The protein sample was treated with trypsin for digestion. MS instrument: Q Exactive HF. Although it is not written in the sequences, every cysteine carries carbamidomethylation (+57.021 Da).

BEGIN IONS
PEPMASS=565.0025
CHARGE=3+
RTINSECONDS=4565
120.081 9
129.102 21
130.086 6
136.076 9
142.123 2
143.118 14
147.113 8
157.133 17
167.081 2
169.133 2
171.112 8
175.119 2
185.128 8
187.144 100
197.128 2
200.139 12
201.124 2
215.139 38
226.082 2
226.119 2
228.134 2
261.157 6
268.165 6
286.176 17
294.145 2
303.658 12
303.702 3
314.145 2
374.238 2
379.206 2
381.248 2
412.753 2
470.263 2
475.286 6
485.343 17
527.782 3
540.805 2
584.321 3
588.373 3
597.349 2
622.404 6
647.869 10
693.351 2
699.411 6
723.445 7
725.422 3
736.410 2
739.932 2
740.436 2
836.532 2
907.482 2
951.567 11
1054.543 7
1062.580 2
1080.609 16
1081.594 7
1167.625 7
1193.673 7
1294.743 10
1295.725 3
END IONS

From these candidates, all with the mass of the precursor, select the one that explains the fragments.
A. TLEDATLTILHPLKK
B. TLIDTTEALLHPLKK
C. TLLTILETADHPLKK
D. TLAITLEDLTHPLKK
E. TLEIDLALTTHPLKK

The answer is TLAITLEDLTHPLKK, option D. Count of matched b and y ions: 5 for A, 5 for B, 5 for C, 15 for D and 7 for E.

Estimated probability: 99%
Annotation: y1 (147.113); y4 (485.343); y5 (622.404); y6 (723.445); y7 (836.532); y8 (951.567); y9 (1080.609); y9 2+ (540.805); y10 (1193.673); y10 2+ (597.349); y11 (1294.743); y11 2+ (647.869); y13 2+ (739.932); b2 (215.139); b3 (286.176); y1-H2O (129.102); y1-NH3 (130.086); y9-H2O (1062.580); b2-H2O (197.128); b3-H2O (268.165); b4-H2O (381.248); a2 (187.144); internal-LA-CO (157.133); internal-LA (185.128); y13 2+ isotope (740.436)